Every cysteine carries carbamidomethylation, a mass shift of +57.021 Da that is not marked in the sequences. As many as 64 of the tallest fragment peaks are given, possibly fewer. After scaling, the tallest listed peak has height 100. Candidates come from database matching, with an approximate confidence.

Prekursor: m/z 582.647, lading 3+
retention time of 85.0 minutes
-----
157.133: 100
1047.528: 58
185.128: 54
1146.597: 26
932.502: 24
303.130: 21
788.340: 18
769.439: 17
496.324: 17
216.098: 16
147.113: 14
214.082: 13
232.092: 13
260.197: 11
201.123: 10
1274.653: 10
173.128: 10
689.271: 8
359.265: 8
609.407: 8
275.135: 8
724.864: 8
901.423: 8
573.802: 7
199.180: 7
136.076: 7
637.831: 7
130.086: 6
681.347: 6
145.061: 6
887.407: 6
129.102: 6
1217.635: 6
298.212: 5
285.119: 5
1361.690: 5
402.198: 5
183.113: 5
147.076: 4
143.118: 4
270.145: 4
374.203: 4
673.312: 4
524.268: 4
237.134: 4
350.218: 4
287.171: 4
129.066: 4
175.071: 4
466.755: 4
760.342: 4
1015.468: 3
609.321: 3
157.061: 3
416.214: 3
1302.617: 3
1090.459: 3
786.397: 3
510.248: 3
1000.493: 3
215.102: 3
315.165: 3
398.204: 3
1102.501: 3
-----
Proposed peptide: ALLSSGAVDYCLHVLK
Chance of being right: 99%
PTMs: only the fixed ones
Molecular formula: C78H128N20O23S
Matched intensity: 83%
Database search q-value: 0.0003
Neutral mass: 1744.919 Da
Ions assigned: 129.066 (int GA); 129.102 (y1-H2O); 130.086 (y1-NH3); 136.076 (immonium Y); 145.061 (int SG); 147.076 (int SS-CO); 147.113 (y1); 157.061 (int SS-H2O); 157.133 (a2); 173.128 (int LS-CO); 175.071 (int SS); 183.113 (int LS-H2O); 185.128 (b2); 201.123 (int LS); 214.082 (int SSG-H2O); 215.102 (int VD); 216.098 (int SGA); 232.092 (int SSG); 237.134 (int HV); 260.197 (y2); 298.212 (b3); 303.130 (int SSGA); 315.165 (int SGAV); 350.218 (int LHV); 359.265 (y3); 466.755 (y7++); 496.324 (y4); 510.248 (int CLHV); 524.268 (y8++); 573.802 (y9++); 609.321 (y10++); 609.407 (y5); 637.831 (y11++); 681.347 (y12++); 724.864 (y13++); 769.439 (y6); 932.502 (y7); 1047.528 (y8); 1146.597 (y9); 1217.635 (y10); 1274.653 (y11); 1361.690 (y12)

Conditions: The proteins underwent trypsin digestion. Instrument and fragmentation method: Orbitrap Exploris 480, HCD.